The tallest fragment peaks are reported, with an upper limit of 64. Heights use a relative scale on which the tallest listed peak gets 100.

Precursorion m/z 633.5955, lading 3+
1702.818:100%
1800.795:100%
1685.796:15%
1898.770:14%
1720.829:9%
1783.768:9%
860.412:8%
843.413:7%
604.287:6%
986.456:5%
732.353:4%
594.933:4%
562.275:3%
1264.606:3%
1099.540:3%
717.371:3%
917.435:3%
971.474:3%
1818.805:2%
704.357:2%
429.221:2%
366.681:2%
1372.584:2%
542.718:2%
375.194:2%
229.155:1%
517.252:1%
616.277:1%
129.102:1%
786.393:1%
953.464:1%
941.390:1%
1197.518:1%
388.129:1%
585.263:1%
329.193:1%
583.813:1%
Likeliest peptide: GSRQPS[Phospho]HQGS[Phospho]ISGMGPR - 0.85; or something else - 0.15
PTMs: phosphorylation on S6 and phosphorylation on S10
Monoisotopic mass: 1897.7656 Da
Precursor mass error: -0.5 ppm
Matched intensity: 19%
Bond coverage: 6 of 16
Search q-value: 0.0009
Protein: G-protein coupled receptors family 1 profile domain-containing protein (A0A913X7H3)
Position in protein: 371-387
Order taken from the database: G1-Q4, P5-Q8, G9-S10, G13-M14, G15-R17
Interpreted peaks:
y3	329.193
y5	517.252
y6	604.287
y7	717.371
y9	941.390
b4	429.221
y8-H3PO4	786.393
y9-H3PO4	843.413
y10-H3PO4	971.474
y13-H3PO4	1372.584
b7-H3PO4	732.353
b7-H3PO4++	366.681
b8-H3PO4	860.412
b9-H3PO4	917.435
b10-H3PO4++	542.718
b11-H3PO4	1197.518
p	1898.770

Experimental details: Source organism: Exaiptasia diaphana. The sample: material: whole anemones; extract: TiO2 phosphopeptide enrichment after high pH fractionation. The sample was digested using trypsin. The peak lists were processed by MaxQuant, which moves fragments of known charge to their 1+ m/z.